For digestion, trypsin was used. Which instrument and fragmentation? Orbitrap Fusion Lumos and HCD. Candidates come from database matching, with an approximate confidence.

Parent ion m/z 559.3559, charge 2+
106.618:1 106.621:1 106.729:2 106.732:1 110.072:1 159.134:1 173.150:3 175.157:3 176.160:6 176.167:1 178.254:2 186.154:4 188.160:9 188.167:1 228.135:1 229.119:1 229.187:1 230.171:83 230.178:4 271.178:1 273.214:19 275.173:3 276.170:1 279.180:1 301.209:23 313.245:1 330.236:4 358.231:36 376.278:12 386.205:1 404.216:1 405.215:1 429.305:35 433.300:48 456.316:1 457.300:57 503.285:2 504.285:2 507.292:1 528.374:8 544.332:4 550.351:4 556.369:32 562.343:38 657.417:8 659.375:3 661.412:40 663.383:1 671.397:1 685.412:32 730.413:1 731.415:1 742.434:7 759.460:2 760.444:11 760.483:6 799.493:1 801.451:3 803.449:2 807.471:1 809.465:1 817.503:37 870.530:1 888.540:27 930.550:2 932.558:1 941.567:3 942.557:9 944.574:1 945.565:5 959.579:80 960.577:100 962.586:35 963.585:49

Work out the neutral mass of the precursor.
1116.697 Da, where the mass equals 2 times (m/z − 1.00728).

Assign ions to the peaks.
376.278,y1
433.300,y2
562.343,y3
661.412,y4
760.483,y5
817.503,y6
301.209,b1
358.231,b2
457.300,b3
556.369,b4
685.412,b5
742.434,b6
544.332,y3-H2O
799.493,y6-H2O
273.214,a1
330.236,a2
429.305,a3
528.374,a4
657.417,a5
550.351,precursor-H2O²⁺
229.119,VE internal
230.171,cleaved tag

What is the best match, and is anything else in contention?
[TMT6plex]-AGVVEGK[TMT6plex]
ID confidence: very high